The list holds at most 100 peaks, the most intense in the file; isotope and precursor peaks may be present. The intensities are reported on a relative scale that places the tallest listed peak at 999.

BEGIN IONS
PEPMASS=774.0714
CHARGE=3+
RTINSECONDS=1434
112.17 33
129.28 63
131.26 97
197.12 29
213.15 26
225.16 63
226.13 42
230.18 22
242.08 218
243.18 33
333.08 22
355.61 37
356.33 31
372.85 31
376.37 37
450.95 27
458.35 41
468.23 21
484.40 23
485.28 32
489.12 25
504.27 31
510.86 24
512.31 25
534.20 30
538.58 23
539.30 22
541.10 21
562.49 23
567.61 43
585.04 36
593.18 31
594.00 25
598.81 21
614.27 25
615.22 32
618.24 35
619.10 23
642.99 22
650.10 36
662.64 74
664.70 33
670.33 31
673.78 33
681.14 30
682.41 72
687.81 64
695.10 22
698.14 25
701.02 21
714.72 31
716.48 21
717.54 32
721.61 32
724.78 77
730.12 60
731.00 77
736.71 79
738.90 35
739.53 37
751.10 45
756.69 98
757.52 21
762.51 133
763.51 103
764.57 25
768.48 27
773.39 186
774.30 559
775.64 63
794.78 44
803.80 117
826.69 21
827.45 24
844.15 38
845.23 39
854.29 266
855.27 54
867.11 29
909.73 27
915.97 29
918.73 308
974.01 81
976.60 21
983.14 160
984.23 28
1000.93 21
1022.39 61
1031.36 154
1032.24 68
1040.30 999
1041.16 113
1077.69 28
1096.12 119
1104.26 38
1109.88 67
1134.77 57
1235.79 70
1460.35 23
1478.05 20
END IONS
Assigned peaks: 376.37 y3+; 504.27 y4+; 1077.69 y11+; 1134.77 y12+; 1235.79 y13+; 803.80 y16++; 854.29 y17++; 918.73 y18++; 983.14 y19++; 1040.30 y20++; 1104.26 y21++; 242.08 b2+; 356.33 b3+; 485.28 b4+; 614.27 b5+; 974.01 y19-H2O++; 1031.36 y20-H2O++; 827.45 b7-NH3+
Call: LQNEETELKTGGGTVTSAQTKK
Estimated confidence: firm
Molecular formula: C96H166N28O38; Calculated mass: 2319.1918 Da; Error: +0.3 ppm; Backbone bonds with an ion: 11 of 21; From protein: RNA polymerase sigma factor RpoD (rpoD, A0A2N9AYB8); Position in protein: 276-297; Organism: Methylorubrum extorquens; Observed mass: 2319.192 Da; Order taken from the database: E7-K9, G12-A18, T20-K22

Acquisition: Sampled organism(s): Methylorubrum extorquens PA1. Experimental condition: strain: PA1; material: bacterial cells. The peptides come from proteins digested with trypsin. Spectra were acquired by HCD fragmentation; the instrument was Orbitrap Fusion. Low-resolution MS/MS; allow 0.5 m/z on fragment masses.